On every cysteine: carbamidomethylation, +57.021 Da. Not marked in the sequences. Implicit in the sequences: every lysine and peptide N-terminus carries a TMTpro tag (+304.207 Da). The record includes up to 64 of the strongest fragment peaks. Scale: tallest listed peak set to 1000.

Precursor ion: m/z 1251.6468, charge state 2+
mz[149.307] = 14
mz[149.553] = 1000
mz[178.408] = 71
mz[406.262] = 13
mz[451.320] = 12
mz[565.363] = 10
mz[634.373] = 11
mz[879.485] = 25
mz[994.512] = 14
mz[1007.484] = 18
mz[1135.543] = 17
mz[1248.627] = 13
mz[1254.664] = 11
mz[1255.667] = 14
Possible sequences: {"TVEEEDQIFLDGQENK": "strong, 90%"}
Calculated monoisotopic mass: 2501.2783 Da
Error: +0.3 ppm
Bonds covered: 9 of 15
Residues the ladder does not order: V2-E3, E4-D6, F9-L10, G12-E14
Identified fragments: b1 406.262 | y1 451.320 | y2 565.363 | b3 634.373 | y5 879.485 | y6 994.512 | b6 1007.484 | b7 1135.543 | b8 1248.627 | y8 1254.664 | y8 iso1 1255.667

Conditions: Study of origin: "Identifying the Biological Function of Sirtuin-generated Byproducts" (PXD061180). Sample origin: Homo sapiens. The peptides come from proteins digested with trypsin. The instrument in this experiment was Orbitrap Fusion Lumos; ions were fragmented by HCD.